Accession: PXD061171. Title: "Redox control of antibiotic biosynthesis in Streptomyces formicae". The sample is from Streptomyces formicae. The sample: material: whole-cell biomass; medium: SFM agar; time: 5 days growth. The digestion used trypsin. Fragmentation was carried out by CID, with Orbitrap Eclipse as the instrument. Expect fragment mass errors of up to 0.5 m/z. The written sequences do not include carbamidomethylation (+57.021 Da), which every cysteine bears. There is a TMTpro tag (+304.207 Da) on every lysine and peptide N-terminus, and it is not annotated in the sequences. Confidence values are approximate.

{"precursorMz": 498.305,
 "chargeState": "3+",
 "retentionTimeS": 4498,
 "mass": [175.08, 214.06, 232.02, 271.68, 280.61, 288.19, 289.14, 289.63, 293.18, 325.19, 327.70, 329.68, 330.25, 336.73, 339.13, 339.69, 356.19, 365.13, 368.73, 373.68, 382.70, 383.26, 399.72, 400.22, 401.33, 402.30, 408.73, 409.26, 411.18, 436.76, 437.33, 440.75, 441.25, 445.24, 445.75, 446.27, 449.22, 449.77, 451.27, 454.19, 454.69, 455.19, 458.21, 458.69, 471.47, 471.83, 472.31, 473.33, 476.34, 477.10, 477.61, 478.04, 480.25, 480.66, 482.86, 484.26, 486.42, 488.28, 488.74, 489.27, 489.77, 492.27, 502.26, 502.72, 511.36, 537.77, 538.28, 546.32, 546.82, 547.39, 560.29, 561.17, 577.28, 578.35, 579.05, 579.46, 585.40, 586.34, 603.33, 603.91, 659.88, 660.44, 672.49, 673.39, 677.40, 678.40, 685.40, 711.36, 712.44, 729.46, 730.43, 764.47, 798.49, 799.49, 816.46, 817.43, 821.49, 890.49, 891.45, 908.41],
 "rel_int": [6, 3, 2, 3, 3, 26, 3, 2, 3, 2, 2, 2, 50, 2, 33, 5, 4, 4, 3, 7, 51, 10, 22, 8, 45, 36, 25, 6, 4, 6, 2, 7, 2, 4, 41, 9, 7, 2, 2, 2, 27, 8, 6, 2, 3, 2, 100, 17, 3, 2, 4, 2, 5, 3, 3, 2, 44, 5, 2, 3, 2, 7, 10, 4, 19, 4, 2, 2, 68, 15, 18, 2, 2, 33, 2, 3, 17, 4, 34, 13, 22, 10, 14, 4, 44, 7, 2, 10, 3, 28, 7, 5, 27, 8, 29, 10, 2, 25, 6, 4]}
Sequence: ATTVSGSIALLR
Certainty: firm, 99%
Also possible: -
Modified residues: only the fixed ones
Chemical formula: C59[13C]7H118N16[15N]2O20
Explained intensity: 66%
Observed mass: 1491.893 Da
Residues the ladder does not order: A1-T3
Interpreted peaks: [(175.08, "y1"), (288.19, "y2"), (382.70, "b5 2+"), (383.26, "y3-H2O"), (399.72, "y8-H2O 2+"), (401.33, "y3"), (408.73, "y8 2+"), (445.75, "b7-H2O 2+"), (454.69, "b7 2+"), (472.31, "y4"), (473.33, "y4 M+1"), (502.26, "b8-H2O 2+"), (511.36, "b8 2+"), (546.82, "b9 2+"), (560.29, "b3-H2O"), (561.17, "b3-H2O M+1"), (578.35, "b3"), (585.40, "y5"), (586.34, "y5 M+1"), (603.33, "b10 2+"), (659.88, "b11 2+"), (672.49, "y6"), (673.39, "y6 M+1"), (677.40, "b4"), (678.40, "b4 M+1"), (729.46, "y7"), (730.43, "y7 M+1"), (764.47, "b5"), (798.49, "y8-H2O"), (816.46, "y8"), (817.43, "y8 M+1"), (821.49, "b6"), (890.49, "b7-H2O"), (891.45, "b7-H2O M+1"), (908.41, "b7")]